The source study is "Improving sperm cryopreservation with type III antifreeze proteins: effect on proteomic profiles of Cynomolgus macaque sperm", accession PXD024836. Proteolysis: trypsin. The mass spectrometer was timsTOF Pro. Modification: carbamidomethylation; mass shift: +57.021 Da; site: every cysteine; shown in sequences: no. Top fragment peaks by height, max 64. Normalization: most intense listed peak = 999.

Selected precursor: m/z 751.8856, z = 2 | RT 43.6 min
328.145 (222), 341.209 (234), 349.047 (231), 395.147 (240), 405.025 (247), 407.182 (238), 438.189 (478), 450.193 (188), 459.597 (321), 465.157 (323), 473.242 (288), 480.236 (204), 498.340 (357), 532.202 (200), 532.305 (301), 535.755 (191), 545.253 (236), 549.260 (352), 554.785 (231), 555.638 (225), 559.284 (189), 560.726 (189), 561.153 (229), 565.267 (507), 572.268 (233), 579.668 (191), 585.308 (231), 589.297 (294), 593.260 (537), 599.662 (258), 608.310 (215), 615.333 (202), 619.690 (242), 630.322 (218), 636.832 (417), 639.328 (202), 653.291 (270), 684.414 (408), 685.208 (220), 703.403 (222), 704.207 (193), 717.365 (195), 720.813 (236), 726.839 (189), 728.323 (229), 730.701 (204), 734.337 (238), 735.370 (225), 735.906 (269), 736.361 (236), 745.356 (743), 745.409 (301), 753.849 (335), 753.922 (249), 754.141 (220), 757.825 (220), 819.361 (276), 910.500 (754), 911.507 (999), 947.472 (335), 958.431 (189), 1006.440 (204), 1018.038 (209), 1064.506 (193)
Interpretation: PETQHPEWPLLR (tentative, 45%)
Observed mass: 1501.757 Da
Annotation:
328.145 222 b3
341.209 234 ?
349.047 231 ?
395.147 240 ?
405.025 247 ?
407.182 238 ?
438.189 478 b4-H2O
450.193 188 ?
459.597 321 ?
465.157 323 ?
473.242 288 ?
480.236 204 ?
498.340 357 y4
532.202 200 ?
532.305 301 ?
535.755 191 ?
545.253 236 ?
549.260 352 ?
554.785 231 ?
555.638 225 ?
559.284 189 ?
560.726 189 ?
561.153 229 ?
565.267 507 a5
572.268 233 ?
579.668 191 ?
585.308 231 ?
589.297 294 ?
593.260 537 b5
599.662 258 ?
608.310 215 ?
615.333 202 ?
619.690 242 ?
630.322 218 y10-NH3 2+
636.832 417 ?
639.328 202 ?
653.291 270 ?
684.414 408 y5
685.208 220 ?
703.403 222 ?
704.207 193 ?
717.365 195 ?
720.813 236 ?
726.839 189 ?
728.323 229 ?
730.701 204 ?
734.337 238 ?
735.370 225 ?
735.906 269 ?
736.361 236 ?
745.356 743 ?
745.409 301 ?
753.849 335 ?
753.922 249 ?
754.141 220 ?
757.825 220 ?
819.361 276 b7
910.500 754 y7
911.507 999 ?
947.472 335 ?
958.431 189 ?
1006.440 204 ?
1018.038 209 ?
1064.506 193 ?